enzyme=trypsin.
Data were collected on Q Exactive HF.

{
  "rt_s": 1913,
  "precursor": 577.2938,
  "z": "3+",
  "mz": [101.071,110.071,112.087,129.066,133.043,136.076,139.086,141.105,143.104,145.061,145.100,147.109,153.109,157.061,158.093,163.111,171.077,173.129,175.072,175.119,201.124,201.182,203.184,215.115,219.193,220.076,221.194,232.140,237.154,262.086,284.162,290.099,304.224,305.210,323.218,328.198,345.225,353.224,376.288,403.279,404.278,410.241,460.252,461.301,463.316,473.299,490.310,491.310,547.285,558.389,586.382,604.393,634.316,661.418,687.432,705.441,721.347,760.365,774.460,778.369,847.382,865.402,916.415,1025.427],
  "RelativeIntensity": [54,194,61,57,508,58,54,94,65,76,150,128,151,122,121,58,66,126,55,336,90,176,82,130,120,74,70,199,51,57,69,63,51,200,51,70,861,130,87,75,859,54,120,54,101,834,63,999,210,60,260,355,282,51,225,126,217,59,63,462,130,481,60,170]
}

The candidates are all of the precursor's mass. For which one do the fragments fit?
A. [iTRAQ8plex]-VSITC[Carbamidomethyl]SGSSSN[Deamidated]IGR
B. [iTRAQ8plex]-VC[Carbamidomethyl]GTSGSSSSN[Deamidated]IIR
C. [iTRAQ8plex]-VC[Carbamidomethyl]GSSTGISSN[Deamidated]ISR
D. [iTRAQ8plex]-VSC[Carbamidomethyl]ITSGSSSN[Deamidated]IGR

The answer is A. b and y ions matched in the spectrum: 14 for A, 2 for B, 2 for C and 11 for D.

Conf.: very high
Peak identities:
mz,ion
112.087,R-NH3 immonium
133.043,C(cam) immonium
145.061,int. SG
157.061,int. SS-H2O
158.093,y(1)-NH3+
173.129,int. SI-CO
175.072,int. SS
175.119,y(1)+
201.124,int. SI
215.115,y(2)-NH3+
232.140,y(2)+
262.086,int. TC[Carbamidomethyl]
290.099,int. SSN[Deamidated]
305.210,cleaved tag
328.198,y(3)-NH3+
345.225,y(3)+
376.288,a(1)+
404.278,b(1)+
460.252,y(4)+
463.316,a(2)+
473.299,b(2)-H2O+
491.310,b(2)+
547.285,y(5)+
586.382,b(3)-H2O+
604.393,b(3)+
634.316,y(6)+
687.432,b(4)-H2O+
705.441,b(4)+
721.347,y(7)+
760.365,y(8)-H2O+
778.369,y(8)+
847.382,y(9)-H2O+
865.402,y(9)+
1025.427,y(10)+